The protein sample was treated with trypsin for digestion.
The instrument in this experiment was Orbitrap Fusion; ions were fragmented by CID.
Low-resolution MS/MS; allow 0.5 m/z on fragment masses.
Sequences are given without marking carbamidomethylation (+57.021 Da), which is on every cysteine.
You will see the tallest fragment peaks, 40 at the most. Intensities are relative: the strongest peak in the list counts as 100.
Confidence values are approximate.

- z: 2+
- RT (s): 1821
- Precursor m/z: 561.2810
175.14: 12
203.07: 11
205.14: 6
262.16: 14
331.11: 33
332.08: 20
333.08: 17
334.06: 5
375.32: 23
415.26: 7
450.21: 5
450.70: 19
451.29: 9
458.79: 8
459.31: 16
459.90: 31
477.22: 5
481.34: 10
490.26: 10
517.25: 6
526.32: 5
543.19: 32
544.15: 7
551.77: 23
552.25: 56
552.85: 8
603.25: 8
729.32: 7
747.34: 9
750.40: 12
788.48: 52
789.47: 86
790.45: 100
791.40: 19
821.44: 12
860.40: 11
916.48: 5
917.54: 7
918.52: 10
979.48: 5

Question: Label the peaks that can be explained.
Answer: 175.14 y1 +R | 262.16 y2 +S | 375.32 y3 +I | 603.25 y5 +EV | 750.40 y6 +M[Oxidation] | 821.44 y7 +A | 979.48 y9 +GT | 490.26 y9++ | 747.34 b8 | 860.40 b9 +I | 481.34 y9-H2O++ | 729.32 b8-H2O | 552.25 p-H2O++

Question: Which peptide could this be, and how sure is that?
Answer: AAGTAM[Oxidation]EVISR [0.99]

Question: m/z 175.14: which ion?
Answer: The signal at m/z 175.14 corresponds to y1, namely the last residue (R), charge 1+.

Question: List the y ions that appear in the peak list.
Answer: y1, y2, y3, y5, y6, y7 and y9.

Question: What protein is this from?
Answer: T-complex protein 1 subunit gamma (AB1Y20_007381, A0AB34IXD6), residues 441 to 451.